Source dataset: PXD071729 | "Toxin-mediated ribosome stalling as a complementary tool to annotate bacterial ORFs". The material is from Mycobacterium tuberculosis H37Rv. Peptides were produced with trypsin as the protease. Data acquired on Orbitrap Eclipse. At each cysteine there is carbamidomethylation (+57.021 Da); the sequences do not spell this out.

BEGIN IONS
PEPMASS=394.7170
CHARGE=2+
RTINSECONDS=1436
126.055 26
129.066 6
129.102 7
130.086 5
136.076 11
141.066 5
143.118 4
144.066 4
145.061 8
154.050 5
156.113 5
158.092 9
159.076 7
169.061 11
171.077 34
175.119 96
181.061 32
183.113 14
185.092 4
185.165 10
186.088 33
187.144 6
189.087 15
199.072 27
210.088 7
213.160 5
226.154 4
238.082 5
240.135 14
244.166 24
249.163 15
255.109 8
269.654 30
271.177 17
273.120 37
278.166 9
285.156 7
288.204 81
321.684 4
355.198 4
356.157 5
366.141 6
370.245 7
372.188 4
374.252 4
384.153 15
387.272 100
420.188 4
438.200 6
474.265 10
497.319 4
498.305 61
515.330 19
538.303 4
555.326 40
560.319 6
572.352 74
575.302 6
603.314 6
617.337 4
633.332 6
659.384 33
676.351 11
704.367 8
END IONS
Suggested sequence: ESGQVIR
Posterior probability: 99%
Mods: none
Chemical formula: C32H57N11O12
Error: +0.8 ppm
Intensity explained: 66%
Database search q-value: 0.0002
Protein match: UPF0336 protein Rv0637 (Rv0637, P9WFJ9)
Taxon: Mycobacterium tuberculosis
Residues whose order the peaks leave open: none
Ions assigned: internal SG 145.061, y1-NH3 158.092, y1 175.119, internal VI-CO 185.165, internal GQ 186.088, a2 189.087, b2-H2O 199.072, internal VI 213.160, internal SGQ-H2O 255.109, y2-NH3 271.177, internal SGQ 273.120, y5-NH3²⁺ 278.166, internal GQV 285.156, y2 288.204, y6-NH3²⁺ 321.684, y3-NH3 370.245, internal SGQV 372.188, b4-H2O 384.153, y3 387.272, y4-H2O 497.319, y4-NH3 498.305, y4 515.330, y5-NH3 555.326, y5 572.352, y6 659.384